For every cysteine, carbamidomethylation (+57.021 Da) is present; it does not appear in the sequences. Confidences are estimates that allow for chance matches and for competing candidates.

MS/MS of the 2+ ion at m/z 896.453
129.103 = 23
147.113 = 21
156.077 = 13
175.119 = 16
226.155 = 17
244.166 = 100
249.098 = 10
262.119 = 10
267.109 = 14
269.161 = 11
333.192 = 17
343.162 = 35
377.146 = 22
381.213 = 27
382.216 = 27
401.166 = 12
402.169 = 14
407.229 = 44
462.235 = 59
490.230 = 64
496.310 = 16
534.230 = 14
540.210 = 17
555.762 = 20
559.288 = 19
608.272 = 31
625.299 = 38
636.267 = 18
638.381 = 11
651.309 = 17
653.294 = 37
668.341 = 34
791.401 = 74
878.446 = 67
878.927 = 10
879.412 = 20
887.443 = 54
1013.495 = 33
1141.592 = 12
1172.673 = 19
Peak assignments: 147.113 y1 +K, 333.192 y2 +W, 462.235 y3 +E, 559.288 y4 +P, 1013.495 y8, 1141.592 y9 +K, 267.109 b2 +EH, 651.309 b6, 129.103 y1-H2O, 249.098 b2-H2O, 534.230 b5-H2O, 887.443 prec-H2O++
Leading candidate: EHGVEVKPVEEPEWK [confident, 99%]
Mods: none
Calculated monoisotopic mass: 1790.8839 Da
Bonds covered: 7 of 14
Protein: Inositol hexakisphosphate and diphosphoinositol-pentakisphosphate kinase (VIP1, Q06685)
Species: Saccharomyces cerevisiae
Observed mass: 1790.891 Da
Residues whose order the peaks leave open: E1-H2, G3-V6, P8-E11

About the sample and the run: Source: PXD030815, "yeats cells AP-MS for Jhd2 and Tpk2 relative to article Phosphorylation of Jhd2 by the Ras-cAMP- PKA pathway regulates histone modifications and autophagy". The sample was sourced from Saccharomyces cerevisiae. Recorded for this sample: material: affinity-purified protein complexes from cell lysate; medium: YPD rich medium; time: grown to OD600 1.0; extract: anti-FLAG or IgG bead affinity purification, on-bead trypsin digest. Enzyme used for proteolysis: trypsin. Mass spectrometer: Q Exactive HF. Fragmentation method: HCD.